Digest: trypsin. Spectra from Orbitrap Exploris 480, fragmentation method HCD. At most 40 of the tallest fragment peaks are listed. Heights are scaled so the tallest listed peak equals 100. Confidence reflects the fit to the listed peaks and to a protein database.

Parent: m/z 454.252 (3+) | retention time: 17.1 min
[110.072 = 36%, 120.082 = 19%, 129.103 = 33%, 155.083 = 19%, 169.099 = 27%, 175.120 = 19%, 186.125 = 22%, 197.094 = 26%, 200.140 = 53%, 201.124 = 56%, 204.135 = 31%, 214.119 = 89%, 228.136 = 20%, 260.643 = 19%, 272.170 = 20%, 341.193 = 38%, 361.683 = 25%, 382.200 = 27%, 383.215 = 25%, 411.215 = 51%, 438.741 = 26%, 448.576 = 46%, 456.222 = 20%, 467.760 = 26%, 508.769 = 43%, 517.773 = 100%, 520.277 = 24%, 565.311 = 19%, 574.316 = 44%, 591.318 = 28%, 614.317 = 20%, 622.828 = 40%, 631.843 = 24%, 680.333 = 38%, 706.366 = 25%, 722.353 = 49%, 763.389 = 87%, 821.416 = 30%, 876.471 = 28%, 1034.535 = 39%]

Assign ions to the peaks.
204.135: y2
341.193: y3
456.222: y4
706.366: y6
763.389: y7
382.200: y7++
876.471: y8
438.741: y8++
1034.535: y10
517.773: y10++
574.316: y11++
383.215: y11+++
214.119: b2
129.103: y1-H2O
508.769: y10-H2O++
565.311: y11-H2O++
622.828: y12-NH3++
197.094: b2-NH3
186.125: a2
448.576: parent-NH3+++
200.140: internal-NI-CO
228.136: internal-NI
110.072: imm(H)

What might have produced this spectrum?
VNIGTIGHIDHGK
How sure: 99%